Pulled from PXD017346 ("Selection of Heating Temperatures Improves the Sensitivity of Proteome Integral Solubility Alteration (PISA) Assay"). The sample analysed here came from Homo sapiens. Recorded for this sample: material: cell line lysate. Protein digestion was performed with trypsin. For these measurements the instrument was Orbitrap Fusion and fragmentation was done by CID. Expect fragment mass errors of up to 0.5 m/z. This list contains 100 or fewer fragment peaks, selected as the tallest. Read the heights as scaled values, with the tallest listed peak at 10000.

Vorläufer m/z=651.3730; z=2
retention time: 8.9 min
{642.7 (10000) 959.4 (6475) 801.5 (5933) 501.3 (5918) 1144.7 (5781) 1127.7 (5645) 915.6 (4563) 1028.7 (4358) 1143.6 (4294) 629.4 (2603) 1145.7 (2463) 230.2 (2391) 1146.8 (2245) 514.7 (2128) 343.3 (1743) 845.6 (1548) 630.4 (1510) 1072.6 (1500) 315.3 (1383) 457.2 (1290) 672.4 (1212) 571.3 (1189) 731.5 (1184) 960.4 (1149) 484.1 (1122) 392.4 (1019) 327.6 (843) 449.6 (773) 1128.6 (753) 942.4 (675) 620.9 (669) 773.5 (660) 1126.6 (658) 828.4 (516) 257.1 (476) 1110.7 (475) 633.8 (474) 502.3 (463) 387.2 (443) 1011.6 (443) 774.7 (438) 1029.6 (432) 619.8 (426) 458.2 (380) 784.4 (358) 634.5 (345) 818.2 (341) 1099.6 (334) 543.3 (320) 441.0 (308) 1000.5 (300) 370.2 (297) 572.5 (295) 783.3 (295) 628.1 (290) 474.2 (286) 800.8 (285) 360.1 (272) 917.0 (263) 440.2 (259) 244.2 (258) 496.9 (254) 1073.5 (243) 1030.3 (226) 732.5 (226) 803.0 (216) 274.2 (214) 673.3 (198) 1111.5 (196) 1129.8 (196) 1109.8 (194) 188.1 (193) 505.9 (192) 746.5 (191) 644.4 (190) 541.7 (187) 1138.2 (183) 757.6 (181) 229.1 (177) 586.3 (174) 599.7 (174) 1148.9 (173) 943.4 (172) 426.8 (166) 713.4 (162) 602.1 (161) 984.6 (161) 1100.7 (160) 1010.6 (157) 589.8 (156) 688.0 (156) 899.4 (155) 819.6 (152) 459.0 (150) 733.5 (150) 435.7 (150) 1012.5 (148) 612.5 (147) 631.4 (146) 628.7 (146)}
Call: (tmt)-INNTENLVR - secure
Modifications: a TMT 6/10/11-plex tag on the N-terminus | Molecular formula: C52[13C]4H97N16[15N]O18 | Intensity explained: 62% | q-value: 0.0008 | Protein: Phosphoserine aminotransferase (PSAT1, Q9Y617) | Location: 53-61 | Organism: Homo sapiens | Observed mass: 1300.731 Da
Annotated peaks: y2-NH3 (257.1), y2 (274.2), a1 (315.3), b1 (343.3), y3-NH3 (370.2), y3 (387.2), b2-NH3 (440.2), b2 (457.2), b2 iso1 (458.2), y4 (501.3), y4 iso1 (502.3), a3 (543.3), b3 (571.3), b3 iso1 (572.5), y5 (630.4), y5 iso1 (631.4), p-H2O^2 (642.7), b4 (672.4), b4 iso1 (673.3), y6 (731.5), y6 iso1 (732.5), b5-NH3 (784.4), b5 (801.5), y7-NH3 (828.4), y7 (845.6), b6 (915.6), y8-NH3 (942.4), y8-NH3 iso1 (943.4), y8 (959.4), y8 iso1 (960.4), b7-NH3 (1011.6), b7-NH3 iso1 (1012.5), b7 (1028.7), b7 iso1 (1029.6), a8 (1099.6), b8-NH3 (1110.7), b8-NH3 iso1 (1111.5), b8 (1127.7), b8 iso1 (1128.6)